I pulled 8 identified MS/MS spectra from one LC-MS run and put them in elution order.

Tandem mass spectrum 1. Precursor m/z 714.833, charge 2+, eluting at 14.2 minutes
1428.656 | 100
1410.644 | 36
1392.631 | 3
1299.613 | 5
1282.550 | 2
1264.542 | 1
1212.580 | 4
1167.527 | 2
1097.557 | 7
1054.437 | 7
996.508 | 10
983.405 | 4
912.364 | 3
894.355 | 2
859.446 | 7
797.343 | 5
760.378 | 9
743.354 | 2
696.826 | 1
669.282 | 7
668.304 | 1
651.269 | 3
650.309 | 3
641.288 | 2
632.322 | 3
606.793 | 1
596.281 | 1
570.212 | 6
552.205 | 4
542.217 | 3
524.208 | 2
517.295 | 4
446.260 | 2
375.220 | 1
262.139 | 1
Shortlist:
* ESDTHVQDAALDK | 99%
Bond coverage: 12 of 12 | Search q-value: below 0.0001 | Measured neutral mass: 1427.651 Da | Order taken from the database: none
Ion assignments:
| m/z | ion |
|---|---|
| 262.14 | y2 |
| 375.22 | y3 |
| 446.26 | y4 |
| 517.30 | y5 |
| 542.22 | a5 |
| 552.21 | b5-H2O |
| 570.21 | b5 |
| 606.79 | y11++ |
| 632.32 | y6 |
| 641.29 | a6 |
| 650.31 | y12++ |
| 651.27 | b6-H2O |
| 669.28 | b6 |
| 743.35 | y7-NH3 |
| 760.38 | y7 |
| 797.34 | b7 |
| 859.45 | y8 |
| 894.36 | b8-H2O |
| 912.36 | b8 |
| 983.41 | b9 |
| 996.51 | y9 |
| 1054.44 | b10 |
| 1097.56 | y10 |
| 1167.53 | b11 |
| 1212.58 | y11 |
| 1264.54 | b12-H2O |
| 1282.55 | b12 |
| 1299.61 | y12 |
| 1428.66 | p |

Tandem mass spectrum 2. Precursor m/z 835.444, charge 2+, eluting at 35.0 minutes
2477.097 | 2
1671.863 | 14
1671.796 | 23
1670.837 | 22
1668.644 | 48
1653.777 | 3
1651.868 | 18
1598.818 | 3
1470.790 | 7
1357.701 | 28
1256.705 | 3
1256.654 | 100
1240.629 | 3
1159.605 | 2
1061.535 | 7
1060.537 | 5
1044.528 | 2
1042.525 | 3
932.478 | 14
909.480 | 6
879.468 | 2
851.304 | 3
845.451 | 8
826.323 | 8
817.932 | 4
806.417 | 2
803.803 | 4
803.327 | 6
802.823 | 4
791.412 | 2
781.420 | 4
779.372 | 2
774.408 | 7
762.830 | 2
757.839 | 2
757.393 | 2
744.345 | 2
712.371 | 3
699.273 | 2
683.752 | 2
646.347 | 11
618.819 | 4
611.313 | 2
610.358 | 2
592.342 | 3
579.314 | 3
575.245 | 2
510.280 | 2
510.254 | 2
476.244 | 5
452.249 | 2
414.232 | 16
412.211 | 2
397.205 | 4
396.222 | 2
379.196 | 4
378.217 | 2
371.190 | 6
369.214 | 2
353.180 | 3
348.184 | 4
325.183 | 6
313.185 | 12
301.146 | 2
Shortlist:
* AQLTPVQSAQGLQSNK | 99%
Bond coverage: 11 of 15 | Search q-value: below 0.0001 | Measured neutral mass: 1668.873 Da | Order taken from the database: A1-Q2, G11-L12, S14-K16
Ion assignments:
| m/z | ion |
|---|---|
| 313.19 | b3 |
| 325.18 | PVQ internal |
| 348.18 | y3 |
| 396.22 | b4-H2O |
| 397.21 | b4-NH3 |
| 414.23 | b4 |
| 476.24 | y4 |
| 592.34 | b6-H2O |
| 610.36 | b6 |
| 611.31 | PVQSAQ internal |
| 646.35 | y6 |
| 757.39 | y7-NH3 |
| 774.41 | y7 |
| 791.41 | y15-NH3++ |
| 845.45 | y8 |
| 879.47 | b9-NH3 |
| 932.48 | y9 |
| 1042.53 | y10-H2O |
| 1060.54 | y10 |
| 1159.61 | y11 |
| 1256.65 | y12 |
| 1357.70 | y13 |
| 1470.79 | y14 |

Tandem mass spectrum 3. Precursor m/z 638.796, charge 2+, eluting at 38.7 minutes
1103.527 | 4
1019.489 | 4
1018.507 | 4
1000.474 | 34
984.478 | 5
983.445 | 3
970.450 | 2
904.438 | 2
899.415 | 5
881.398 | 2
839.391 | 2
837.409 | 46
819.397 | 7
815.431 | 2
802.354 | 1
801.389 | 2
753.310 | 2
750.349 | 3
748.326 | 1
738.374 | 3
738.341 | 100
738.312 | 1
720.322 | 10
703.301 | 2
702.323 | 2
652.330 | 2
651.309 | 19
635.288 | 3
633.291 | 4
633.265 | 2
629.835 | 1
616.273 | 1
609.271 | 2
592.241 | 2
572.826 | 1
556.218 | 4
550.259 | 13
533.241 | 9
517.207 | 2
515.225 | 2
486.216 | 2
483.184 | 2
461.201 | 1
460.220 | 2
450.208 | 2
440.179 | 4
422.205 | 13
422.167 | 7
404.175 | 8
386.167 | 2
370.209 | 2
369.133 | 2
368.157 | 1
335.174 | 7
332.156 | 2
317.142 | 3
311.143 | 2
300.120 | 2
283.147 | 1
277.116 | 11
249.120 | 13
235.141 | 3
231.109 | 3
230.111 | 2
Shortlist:
* EFYVSTQSMGK | 99%
Bond coverage: 7 of 10 | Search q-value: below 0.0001 | Measured neutral mass: 1275.577 Da | Order taken from the database: E1-F2, M9-K11
Ion assignments:
| m/z | ion |
|---|---|
| 230.11 | TQ internal |
| 249.12 | a2 |
| 277.12 | b2 |
| 317.14 | STQ internal |
| 335.17 | y3 |
| 404.18 | STQS internal |
| 422.17 | b3-H2O |
| 422.21 | y4 |
| 440.18 | b3 |
| 533.24 | y5-NH3 |
| 550.26 | y5 |
| 651.31 | y6 |
| 738.34 | y7 |
| 819.40 | y8-H2O |
| 837.41 | y8 |
| 983.45 | y9-NH3 |
| 1000.47 | y9 |

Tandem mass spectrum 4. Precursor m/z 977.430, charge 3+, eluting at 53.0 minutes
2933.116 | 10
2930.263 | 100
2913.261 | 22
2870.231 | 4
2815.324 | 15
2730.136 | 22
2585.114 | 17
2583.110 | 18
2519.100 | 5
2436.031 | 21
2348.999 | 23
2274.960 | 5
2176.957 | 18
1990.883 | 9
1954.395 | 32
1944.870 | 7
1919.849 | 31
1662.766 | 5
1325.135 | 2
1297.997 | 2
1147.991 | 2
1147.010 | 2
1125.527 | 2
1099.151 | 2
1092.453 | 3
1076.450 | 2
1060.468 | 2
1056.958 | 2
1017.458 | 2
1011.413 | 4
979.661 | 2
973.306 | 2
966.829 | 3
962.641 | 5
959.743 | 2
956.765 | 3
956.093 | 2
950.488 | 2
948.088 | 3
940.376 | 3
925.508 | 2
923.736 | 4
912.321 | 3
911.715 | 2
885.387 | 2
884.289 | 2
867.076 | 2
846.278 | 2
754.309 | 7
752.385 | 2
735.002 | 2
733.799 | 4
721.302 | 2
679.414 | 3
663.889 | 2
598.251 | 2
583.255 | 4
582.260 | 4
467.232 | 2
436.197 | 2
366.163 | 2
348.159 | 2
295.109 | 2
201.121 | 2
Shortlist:
* SLM(ox)FSGDGEAPC(cam)C(cam)M(ox)QDNYRPPQPLK | 90%
Bond coverage: 10 of 24 | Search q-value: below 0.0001 | Measured neutral mass: 2929.268 Da | Order taken from the database: S1-L2, G6-D7, P11-C12, C13-R19, P20-K25
Ion assignments:
| m/z | ion |
|---|---|
| 201.12 | b2 |
| 348.16 | b3 |
| 582.26 | b5 |
| 679.41 | y6 |
| 754.31 | b7 |
| 940.38 | b9 |
| 956.09 | p-CH4SO+++ |
| 1011.41 | b10 |
| 1060.47 | y17++ |
| 1662.77 | y13 |
| 1919.85 | y15 |
| 1990.88 | y16 |
| 2176.96 | y18 |
| 2274.96 | y19-NH3 |
| 2349.00 | y20 |
| 2436.03 | y21 |
| 2519.10 | y22-CH4SO |
| 2583.11 | y22 |
| 2730.14 | y23 |
| 2930.26 | p |

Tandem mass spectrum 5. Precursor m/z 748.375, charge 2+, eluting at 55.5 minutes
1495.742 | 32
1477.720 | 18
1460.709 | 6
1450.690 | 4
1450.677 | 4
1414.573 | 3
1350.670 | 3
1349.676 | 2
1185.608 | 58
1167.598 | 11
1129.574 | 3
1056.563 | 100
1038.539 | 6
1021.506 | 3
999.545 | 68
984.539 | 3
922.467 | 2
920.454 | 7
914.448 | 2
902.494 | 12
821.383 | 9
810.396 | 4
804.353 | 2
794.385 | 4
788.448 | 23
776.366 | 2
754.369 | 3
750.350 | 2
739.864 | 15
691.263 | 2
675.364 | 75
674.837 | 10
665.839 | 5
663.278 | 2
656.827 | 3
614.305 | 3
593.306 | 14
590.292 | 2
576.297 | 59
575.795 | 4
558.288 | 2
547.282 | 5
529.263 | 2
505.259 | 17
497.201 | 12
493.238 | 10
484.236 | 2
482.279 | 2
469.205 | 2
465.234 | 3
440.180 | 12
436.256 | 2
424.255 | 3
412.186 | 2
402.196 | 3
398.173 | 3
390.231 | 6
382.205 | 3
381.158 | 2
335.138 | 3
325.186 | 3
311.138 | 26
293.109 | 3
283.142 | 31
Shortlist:
* FYEGPNLVADSGVK | 99%
Bond coverage: 10 of 13 | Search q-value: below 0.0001 | Measured neutral mass: 1494.735 Da | Order taken from the database: S11-K14
Ion assignments:
| m/z | ion |
|---|---|
| 283.14 | a2 |
| 293.11 | YE internal |
| 311.14 | b2 |
| 325.19 | PNL internal |
| 382.21 | GPNL internal |
| 390.23 | y4 |
| 412.19 | a3 |
| 424.26 | PNLV internal |
| 440.18 | b3 |
| 469.21 | a4 |
| 497.20 | b4 |
| 505.26 | y5 |
| 558.29 | y6-H2O |
| 576.30 | y6 |
| 593.31 | y12++ |
| 665.84 | y13-H2O++ |
| 674.84 | y13++ |
| 675.36 | y7 |
| 691.26 | b6-NH3 |
| 739.86 | p-NH3++ |
| 788.45 | y8 |
| 804.35 | b7-NH3 |
| 821.38 | b7 |
| 902.49 | y9 |
| 920.45 | b8 |
| 999.55 | y10 |
| 1056.56 | y11 |
| 1167.60 | y12-H2O |
| 1185.61 | y12 |
| 1495.74 | p |

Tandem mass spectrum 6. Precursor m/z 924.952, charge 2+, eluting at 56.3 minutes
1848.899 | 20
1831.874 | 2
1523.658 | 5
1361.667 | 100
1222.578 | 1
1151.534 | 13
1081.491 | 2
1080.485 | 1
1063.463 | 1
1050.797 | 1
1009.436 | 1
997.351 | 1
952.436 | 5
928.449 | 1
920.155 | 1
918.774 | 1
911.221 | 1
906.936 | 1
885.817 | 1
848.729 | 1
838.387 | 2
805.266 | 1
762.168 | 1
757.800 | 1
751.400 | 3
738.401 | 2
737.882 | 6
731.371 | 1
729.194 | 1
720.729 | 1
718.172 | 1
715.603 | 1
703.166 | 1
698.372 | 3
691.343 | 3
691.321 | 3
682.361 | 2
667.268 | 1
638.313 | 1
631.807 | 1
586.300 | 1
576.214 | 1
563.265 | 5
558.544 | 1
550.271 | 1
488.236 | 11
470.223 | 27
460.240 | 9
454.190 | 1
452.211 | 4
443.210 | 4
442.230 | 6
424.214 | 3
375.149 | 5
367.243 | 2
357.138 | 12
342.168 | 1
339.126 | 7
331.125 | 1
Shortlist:
* EGSTIPIAQNFQEETGK | 99%
Bond coverage: 8 of 16 | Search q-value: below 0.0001 | Measured neutral mass: 1847.889 Da | Order taken from the database: E1-T4, P6-I7, E13-K17
Ion assignments:
| m/z | ion |
|---|---|
| 357.14 | b4-H2O |
| 375.15 | b4 |
| 460.24 | a5 |
| 470.22 | b5-H2O |
| 488.24 | b5 |
| 563.27 | y5 |
| 691.32 | y6 |
| 698.37 | b7 |
| 737.88 | y13++ |
| 751.40 | b8-H2O |
| 838.39 | y7 |
| 952.44 | y8 |
| 1063.46 | y9-NH3 |
| 1080.49 | y9 |
| 1081.49 | y9 iso1 |
| 1151.53 | y10 |
| 1361.67 | y12 |
| 1848.90 | p |

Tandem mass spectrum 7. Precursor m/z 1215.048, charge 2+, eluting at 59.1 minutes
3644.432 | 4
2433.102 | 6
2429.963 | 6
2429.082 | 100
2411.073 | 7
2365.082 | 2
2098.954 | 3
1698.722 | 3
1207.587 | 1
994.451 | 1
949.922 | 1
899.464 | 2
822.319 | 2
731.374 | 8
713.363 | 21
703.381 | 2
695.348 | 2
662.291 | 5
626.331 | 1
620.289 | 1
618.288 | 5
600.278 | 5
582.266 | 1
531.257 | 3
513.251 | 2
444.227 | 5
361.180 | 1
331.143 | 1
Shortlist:
* C(cam)AVISSIPAGTSSTFQC(cam)PGM(ox)EGR | 90%
Bond coverage: 9 of 22 | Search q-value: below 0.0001 | Measured neutral mass: 2428.081 Da | Order taken from the database: C1-V3, P8-A9, G10-Q16, P18-M20, E21-R23
Ion assignments:
| m/z | ion |
|---|---|
| 331.14 | b3 |
| 361.18 | y3 |
| 444.23 | b4 |
| 513.25 | b5-H2O |
| 531.26 | b5 |
| 600.28 | b6-H2O |
| 618.29 | b6 |
| 662.29 | y6 |
| 703.38 | a7 |
| 713.36 | b7-H2O |
| 731.37 | b7 |
| 822.32 | y7 |
| 899.46 | b9 |
| 949.92 | y18++ |
| 1698.72 | y16 |
| 2098.95 | y20 |
| 2429.08 | p |

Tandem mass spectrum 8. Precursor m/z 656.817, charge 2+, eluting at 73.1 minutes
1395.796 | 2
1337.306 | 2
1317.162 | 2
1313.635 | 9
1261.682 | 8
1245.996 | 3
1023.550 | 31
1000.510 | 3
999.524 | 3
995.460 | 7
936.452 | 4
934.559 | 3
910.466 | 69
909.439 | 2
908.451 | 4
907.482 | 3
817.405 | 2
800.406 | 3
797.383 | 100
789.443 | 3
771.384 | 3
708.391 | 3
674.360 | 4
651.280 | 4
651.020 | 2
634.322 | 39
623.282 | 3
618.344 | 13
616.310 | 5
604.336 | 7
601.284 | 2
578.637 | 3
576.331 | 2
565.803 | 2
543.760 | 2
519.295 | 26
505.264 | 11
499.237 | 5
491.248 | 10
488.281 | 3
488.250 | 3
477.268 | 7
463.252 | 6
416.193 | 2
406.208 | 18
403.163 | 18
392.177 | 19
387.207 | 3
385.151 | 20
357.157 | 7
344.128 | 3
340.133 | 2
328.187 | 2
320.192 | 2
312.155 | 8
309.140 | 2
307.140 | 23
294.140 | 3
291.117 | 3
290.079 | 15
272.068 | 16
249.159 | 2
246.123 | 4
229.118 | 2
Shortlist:
* EC(cam)LLYDLVC(cam)K | 99%
Bond coverage: 7 of 9 | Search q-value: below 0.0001 | Measured neutral mass: 1311.619 Da | Order taken from the database: E1-C2, C9-K10
Ion assignments:
| m/z | ion |
|---|---|
| 229.12 | DL internal |
| 272.07 | b2-H2O |
| 290.08 | b2 |
| 307.14 | y2 |
| 328.19 | DLV internal |
| 385.15 | b3-H2O |
| 387.21 | C(cam)LL internal |
| 392.18 | LYD internal |
| 403.16 | b3 |
| 406.21 | y3 |
| 491.25 | YDLV internal |
| 505.26 | LLYD internal |
| 519.30 | y4 |
| 616.31 | y5-H2O |
| 634.32 | y5 |
| 797.38 | y6 |
| 910.47 | y7 |
| 1023.55 | y8 |

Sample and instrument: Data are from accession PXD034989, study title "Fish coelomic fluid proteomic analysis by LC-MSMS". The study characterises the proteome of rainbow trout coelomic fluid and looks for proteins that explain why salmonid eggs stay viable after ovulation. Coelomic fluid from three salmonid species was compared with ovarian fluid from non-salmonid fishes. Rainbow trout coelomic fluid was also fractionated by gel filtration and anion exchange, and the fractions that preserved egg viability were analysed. Digestion enzyme: trypsin. These spectra were measured on timsTOF Pro.